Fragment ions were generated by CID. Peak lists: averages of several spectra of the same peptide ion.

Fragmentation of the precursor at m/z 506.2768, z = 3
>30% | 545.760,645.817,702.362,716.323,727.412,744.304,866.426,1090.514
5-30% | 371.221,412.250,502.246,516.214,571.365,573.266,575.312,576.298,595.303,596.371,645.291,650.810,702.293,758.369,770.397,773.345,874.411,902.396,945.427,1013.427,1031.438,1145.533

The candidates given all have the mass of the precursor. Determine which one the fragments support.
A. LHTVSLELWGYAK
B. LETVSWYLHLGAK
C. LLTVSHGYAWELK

C
Matching the b and y ions to the spectrum gives 2 for A, 1 for B and 8 for C.

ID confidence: 99%
Fragment ions: 575.312 -> y4, 866.426 -> y7, 502.246 -> y8²⁺, 1090.514 -> y9, 545.760 -> y9²⁺, 595.303 -> y10²⁺, 645.817 -> y11²⁺, 702.362 -> y12²⁺, 371.221 -> y3-H2O